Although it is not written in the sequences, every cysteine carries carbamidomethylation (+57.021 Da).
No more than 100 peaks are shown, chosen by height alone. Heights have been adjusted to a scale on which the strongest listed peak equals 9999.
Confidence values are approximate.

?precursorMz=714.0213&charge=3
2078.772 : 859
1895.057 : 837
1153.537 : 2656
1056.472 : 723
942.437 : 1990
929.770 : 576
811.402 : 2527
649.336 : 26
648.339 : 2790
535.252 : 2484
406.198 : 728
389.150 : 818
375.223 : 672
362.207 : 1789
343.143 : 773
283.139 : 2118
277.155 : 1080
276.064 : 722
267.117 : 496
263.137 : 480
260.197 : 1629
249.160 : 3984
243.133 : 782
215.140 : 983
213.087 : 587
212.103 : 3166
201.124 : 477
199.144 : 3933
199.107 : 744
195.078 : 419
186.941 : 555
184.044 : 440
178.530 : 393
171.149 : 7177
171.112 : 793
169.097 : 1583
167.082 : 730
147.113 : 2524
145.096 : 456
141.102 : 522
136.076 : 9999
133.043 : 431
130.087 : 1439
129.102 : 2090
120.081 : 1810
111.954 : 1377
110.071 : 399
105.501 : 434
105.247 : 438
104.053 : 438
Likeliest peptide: VVYLETPANPNMYLCDIK
Posterior probability: 99%
Modifications: only the fixed ones; Calculated mass: 2139.0380 Da; Bonds covered: 10 of 17; Measured neutral mass: 2139.042 Da
What each peak is: 104.05 [immonium M], 129.10 [y1-H2O], 130.09 [y1-NH3], 133.04 [immonium C(cam)], 136.08 [immonium Y], 141.10 [int PA-CO], 147.11 [y1], 169.10 [int PA], 171.11 [int TP-CO], 171.15 [a2], 199.11 [int TP], 199.14 [b2], 212.10 [int NP], 215.14 [int LE-CO], 243.13 [int LE], 249.16 [int YL-CO], 260.20 [y2], 263.14 [int VY], 276.06 [int CD], 277.16 [int YL], 283.14 [int PAN], 343.14 [int PNM], 362.21 [b3], 375.22 [y3], 389.15 [int LCD], 406.20 [int YLE], 535.25 [y4], 648.34 [y5], 649.34 [y5+i], 811.40 [y6], 942.44 [y7], 1153.54 [y9]

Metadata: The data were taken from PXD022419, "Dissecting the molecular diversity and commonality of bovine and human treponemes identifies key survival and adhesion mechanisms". Recorded for this sample: organism: Treponema pedis; material: cell pellet. Digestion was done with trypsin. The mass spectrometer used for acquisition was Q Exactive.